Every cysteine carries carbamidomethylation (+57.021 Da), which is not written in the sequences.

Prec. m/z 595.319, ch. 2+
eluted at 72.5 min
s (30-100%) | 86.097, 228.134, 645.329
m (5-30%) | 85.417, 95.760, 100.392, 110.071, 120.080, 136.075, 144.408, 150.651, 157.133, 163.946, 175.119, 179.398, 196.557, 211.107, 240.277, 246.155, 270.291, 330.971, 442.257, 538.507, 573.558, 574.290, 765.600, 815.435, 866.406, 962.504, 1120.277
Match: LNFGLAAEQAR
Assignment confidence: high
Competing matches: none
Calculated mass: 1188.6251 Da; Intensity explained: 51%; Backbone bonds with an ion: 6 of 10; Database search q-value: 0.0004; From protein: Triokinase/FMN cyclase (TKFC, A0A671VJH6); Neutral mass: 1188.623 Da; Residues whose order the peaks leave open: L1-N2, G4-L5, A7-Q9
Assignments: {"86.097": "immonium L/I", "120.080": "immonium F", "175.119": "y1", "211.107": "b2-NH3", "228.134": "b2", "246.155": "y2", "574.290": "y5", "645.329": "y6", "815.435": "y8", "962.504": "y9"}

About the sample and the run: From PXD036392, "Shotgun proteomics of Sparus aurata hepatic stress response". Origin (species): Sparus aurata. Sample conditions: material: liver; trial: overcrowding; time: 54 days. The sample was digested using trypsin. What were the spectra measured on? Q Exactive.